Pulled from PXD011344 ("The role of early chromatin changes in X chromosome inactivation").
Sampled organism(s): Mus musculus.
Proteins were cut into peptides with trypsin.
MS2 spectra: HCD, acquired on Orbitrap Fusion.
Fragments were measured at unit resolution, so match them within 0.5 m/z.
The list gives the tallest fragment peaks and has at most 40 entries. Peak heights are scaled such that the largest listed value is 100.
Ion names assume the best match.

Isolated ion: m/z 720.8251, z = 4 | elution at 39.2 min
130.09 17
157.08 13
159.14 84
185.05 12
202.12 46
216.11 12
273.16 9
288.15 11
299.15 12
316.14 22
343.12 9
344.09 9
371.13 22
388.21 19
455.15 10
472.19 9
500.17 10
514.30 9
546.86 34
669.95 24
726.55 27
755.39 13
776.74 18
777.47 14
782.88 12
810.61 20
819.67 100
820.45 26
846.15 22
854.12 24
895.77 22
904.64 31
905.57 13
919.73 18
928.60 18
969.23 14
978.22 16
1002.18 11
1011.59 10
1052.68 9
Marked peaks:
  514.30 y4
  669.95 y11²⁺
  726.55 y12²⁺
  819.67 y14²⁺
  546.86 y14³⁺
  202.12 b2
  388.21 b3
  904.64 b16²⁺
  130.09 y1-NH3
  810.61 y14-H2O²⁺
  928.60 y16-H2O²⁺
  1002.18 y17-H2O²⁺
  1052.68 y18-H2O²⁺
  185.05 b2-NH3
  371.13 b3-NH3
  500.17 b4-NH3
  159.14 imm W
Peptide matches:
1) SNWEAGNTFTC(diox)SVLHEGLHNHHTEK - very weak, 35%
2) something unlisted - moderate, 65%